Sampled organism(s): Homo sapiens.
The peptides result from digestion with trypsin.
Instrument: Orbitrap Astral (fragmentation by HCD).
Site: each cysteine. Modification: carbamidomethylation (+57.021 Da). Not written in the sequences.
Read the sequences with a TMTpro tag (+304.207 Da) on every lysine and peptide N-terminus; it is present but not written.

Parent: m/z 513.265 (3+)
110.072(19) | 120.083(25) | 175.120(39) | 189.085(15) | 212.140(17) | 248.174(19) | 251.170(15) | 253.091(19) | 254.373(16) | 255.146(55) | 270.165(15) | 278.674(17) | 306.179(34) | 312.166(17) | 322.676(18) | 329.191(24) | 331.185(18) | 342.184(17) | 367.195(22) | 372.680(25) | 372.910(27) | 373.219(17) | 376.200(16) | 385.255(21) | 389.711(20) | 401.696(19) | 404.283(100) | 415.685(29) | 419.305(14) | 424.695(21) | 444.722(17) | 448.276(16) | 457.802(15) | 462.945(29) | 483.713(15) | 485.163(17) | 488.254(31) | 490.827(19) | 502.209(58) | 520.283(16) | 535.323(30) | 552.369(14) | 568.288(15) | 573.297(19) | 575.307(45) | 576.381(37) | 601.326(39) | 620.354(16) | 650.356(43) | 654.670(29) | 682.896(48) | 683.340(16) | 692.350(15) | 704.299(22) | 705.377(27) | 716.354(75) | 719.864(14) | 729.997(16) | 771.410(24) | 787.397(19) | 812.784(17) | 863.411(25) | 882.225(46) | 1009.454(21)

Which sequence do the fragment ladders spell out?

For the precursor at m/z 513.265 in charge state 3+, the neutral mass is 1536.773 Da.

y series (read from the C-terminus; start 19.018, water plus a proton):
y1 175.120: +156.102 = R
y3 373.219: +198.099 = a gap consistent with P + T
y4 488.254: +115.035 = D
y5 601.326: +113.072 = L/I
y6 716.354: +115.028 = D
y7 787.397: +71.043 = A
Difference between MH+ and the last y ion: 750.38 = a gap, not read here

b ions in order from the N-terminus, measured from a proton (1.007):
b1 404.283: +403.276 = V with the terminal +304.21
b2 535.323: +131.040 = M
b3 650.356: +115.033 = D

b 650.356 plus y 787.397 differs from the neutral mass plus two protons by 101.03 = T

From these steps alone: VMDTADLD[198.099 Da]R. Each L may be isoleucine.

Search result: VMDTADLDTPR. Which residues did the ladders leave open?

198.099 = TP (calculated 198.100)
Total: 1536.778 Da calculated, 1536.773 Da from the precursor.

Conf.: firm
Annotated peaks:
y1 175.120
y2-NH3 255.146
y3 373.219
b1 404.283
y8 2+ 444.722
y4 488.254
b2 535.323
y5 601.326
b3 650.356
y6 716.354
y7 787.397